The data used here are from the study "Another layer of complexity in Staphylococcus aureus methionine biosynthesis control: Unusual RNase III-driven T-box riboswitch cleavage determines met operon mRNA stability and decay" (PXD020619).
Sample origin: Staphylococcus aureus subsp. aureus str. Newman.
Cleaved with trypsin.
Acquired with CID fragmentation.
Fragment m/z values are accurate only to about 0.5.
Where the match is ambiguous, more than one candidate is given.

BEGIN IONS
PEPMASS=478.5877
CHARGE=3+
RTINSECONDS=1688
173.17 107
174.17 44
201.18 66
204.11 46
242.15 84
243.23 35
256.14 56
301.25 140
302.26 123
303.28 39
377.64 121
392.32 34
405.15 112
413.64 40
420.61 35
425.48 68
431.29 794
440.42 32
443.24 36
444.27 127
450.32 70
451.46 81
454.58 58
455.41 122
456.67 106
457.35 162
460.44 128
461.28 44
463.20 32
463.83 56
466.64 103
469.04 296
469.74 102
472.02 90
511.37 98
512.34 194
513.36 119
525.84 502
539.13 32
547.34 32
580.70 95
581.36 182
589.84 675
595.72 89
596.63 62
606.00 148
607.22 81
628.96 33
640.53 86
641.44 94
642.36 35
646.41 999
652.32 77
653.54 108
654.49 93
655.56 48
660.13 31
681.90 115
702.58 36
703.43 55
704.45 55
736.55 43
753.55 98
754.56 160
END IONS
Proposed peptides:
#1 AAIQYAID(cam)NNRK, probability 0.65
#2 AAIQYAIDNNRK(cam), probability 0.05
Neutral mass: 1432.741 Da
Fragment assignments (first sequence): y5 703.43, y7++ 444.27, y8++ 525.84, y9++ 589.84, y10++ 646.41, y10+++ 431.29, y11++ 681.90, b3 256.14, b5 547.34